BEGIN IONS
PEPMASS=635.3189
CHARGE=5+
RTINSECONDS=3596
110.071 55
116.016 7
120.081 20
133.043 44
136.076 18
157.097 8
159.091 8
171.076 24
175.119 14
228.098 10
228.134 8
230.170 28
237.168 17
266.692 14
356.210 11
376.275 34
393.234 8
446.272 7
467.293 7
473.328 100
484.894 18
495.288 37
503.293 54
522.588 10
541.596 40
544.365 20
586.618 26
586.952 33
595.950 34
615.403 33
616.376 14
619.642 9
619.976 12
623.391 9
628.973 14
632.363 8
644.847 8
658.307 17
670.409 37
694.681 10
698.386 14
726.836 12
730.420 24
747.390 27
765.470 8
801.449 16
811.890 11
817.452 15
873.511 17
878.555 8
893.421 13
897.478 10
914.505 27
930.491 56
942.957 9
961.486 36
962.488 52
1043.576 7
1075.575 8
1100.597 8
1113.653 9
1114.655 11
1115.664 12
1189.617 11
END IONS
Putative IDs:
1. (tmt)-AGHPFM(ox)WNEHLGYVLTC(cam)PSNLGTGLR | 98%
PTMs: a TMT 6/10/11-plex tag on the N-terminus, oxidation on M6 and carbamidomethylation on C17
Chemical formula: C139[13C]4H215N38[15N]O39S2
Explained intensity: 43%
Backbone bonds with an ion: 14 of 25
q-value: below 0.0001
Source protein: Creatine kinase M-type (Ckm, P07310)
Neutral mass: 3171.558 Da
Order taken from the database: A1-H3, P4-E9, L15-C17, T23-L25
Marked peaks: 175.12 y1 | 446.27 y4 | 503.29 y5 | 616.38 y6 | 730.42 y7 | 817.45 y8 | 914.51 y9 | 495.29 b3 | 658.31 b9++ | 726.84 b10++ | 484.89 b10+++ | 522.59 b11+++ | 811.89 b12++ | 541.60 b12+++ | 893.42 b13++ | 595.95 b13+++ | 942.96 b14++ | 628.97 b14+++ | 897.48 y9-NH3 | 467.29 a3 | 110.07 Imm-H | 120.08 Imm-F | 133.04 Imm-C(cam) | 136.08 Imm-Y | 159.09 Imm-W | 230.17 tag ion
Probable co-eluting peptide: (tmt)-ISMADVDLNVAAPK(tmt) (3+), giving 376.28 y1 | 473.33 y2 | 544.37 y3 | 615.40 y4 | 632.36 b4 | 747.39 b5 | 961.49 b7

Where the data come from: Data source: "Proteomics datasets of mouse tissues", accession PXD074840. The material is from Mus musculus. Sample details: strain: C57BL/6N; sex: male and female mixed in TMT set. Enzyme used for proteolysis: trypsin. Instrument and fragmentation method: Orbitrap Exploris 240, HCD.